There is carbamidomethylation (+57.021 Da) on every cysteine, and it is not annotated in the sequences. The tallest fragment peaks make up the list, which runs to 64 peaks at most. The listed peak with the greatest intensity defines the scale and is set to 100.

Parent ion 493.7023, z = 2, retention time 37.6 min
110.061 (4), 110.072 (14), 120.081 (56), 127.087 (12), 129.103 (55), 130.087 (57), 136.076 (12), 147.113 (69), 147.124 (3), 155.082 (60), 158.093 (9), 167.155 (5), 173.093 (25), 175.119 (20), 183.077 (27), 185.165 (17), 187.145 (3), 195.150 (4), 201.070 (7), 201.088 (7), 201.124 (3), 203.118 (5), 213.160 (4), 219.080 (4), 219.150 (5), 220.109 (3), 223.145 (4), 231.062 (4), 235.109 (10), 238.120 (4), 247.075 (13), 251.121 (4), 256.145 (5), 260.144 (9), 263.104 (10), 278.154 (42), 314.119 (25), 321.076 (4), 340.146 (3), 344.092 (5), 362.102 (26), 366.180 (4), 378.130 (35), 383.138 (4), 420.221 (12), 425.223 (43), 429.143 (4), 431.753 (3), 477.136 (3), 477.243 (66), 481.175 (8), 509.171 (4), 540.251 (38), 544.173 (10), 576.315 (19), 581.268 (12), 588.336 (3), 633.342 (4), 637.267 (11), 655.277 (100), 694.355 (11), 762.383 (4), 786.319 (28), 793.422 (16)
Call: EAMDDFMK
Match confidence: 0.99
Chemical formula: C41H63N9O15S2
Theoretical neutral mass: 985.3885 Da
Species: Homo sapiens
Neutral mass: 985.390 Da
Residues the ladder does not order: E1-A2
Explained peaks: {"immonium F": 120.081, "y1-H2O": 129.103, "y1-NH3": 130.087, "y1": 147.113, "a2": 173.093, "b2-H2O": 183.077, "b2": 201.088, "internal MD-CO": 219.080, "internal DD": 231.062, "internal DF-CO": 235.109, "internal MD": 247.075, "y2-H2O": 260.144, "internal DF": 263.104, "y2": 278.154, "b3-H2O": 314.119, "internal MDD": 362.102, "internal DDF": 378.130, "y3": 425.223, "b4-H2O": 429.143, "internal MDDF": 509.171, "y4": 540.251, "b5-H2O": 544.173, "y5-H2O": 637.267, "y5": 655.277, "y6": 786.319}

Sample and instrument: Sample origin: Homo sapiens. Acquired with HCD fragmentation.